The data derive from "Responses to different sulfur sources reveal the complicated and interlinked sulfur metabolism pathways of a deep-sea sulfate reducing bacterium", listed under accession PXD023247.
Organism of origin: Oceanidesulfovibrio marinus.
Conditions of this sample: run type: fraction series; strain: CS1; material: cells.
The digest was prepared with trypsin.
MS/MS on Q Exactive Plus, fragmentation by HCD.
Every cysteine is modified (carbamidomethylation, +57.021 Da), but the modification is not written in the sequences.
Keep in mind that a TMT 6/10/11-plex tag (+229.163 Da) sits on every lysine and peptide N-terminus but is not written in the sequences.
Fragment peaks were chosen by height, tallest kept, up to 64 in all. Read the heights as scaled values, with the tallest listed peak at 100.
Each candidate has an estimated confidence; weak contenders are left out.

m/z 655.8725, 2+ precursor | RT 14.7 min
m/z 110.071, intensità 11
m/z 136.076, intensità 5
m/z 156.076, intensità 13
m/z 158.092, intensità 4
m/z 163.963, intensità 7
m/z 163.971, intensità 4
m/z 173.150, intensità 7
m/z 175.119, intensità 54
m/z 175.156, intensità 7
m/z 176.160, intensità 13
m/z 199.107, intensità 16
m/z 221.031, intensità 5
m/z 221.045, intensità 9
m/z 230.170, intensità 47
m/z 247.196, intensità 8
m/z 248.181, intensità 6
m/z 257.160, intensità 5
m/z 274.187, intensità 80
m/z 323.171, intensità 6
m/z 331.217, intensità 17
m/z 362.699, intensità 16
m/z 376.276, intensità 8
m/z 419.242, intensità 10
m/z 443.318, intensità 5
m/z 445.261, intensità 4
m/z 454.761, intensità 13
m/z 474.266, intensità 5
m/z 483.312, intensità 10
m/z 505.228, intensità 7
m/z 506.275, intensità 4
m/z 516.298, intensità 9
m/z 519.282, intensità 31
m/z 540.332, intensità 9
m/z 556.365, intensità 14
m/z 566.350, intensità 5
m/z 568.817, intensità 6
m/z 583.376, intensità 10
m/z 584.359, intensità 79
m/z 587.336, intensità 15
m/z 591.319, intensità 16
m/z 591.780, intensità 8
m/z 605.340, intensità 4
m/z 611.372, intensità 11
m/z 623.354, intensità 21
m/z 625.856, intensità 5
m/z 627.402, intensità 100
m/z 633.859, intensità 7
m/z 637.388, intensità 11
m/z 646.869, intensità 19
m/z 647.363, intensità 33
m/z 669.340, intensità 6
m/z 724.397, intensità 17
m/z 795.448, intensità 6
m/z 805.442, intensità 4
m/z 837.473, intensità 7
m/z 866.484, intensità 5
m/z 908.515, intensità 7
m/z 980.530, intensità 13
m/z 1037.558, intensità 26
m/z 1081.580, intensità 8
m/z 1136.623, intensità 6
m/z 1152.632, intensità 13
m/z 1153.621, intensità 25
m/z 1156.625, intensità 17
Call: TNAAHLAEVR
Confidence: 99%
Theoretical neutral mass: 1309.7305 Da
Precursor error: -0.1 ppm
Explained intensity: 48%
Bonds covered: 9 of 9
Precursor neutral mass: 1309.730 Da
Identified fragments:
110.071	H immonium
158.092	y1-NH3
175.119	y1
230.170	tag ion
257.160	y2-NH3
274.187	y2
331.217	b1
362.699	b5(2+)
419.242	b6(2+)
445.261	b2
454.761	b7(2+)
474.266	y4
516.298	b3
519.282	b8(2+)
568.817	b9(2+)
587.336	b4
646.869	precursor-H2O(2+)
647.363	precursor-NH3(2+)
724.397	b5
795.448	y7
837.473	b6
866.484	y8
908.515	b7
980.530	y9
1037.558	b8
1136.623	b9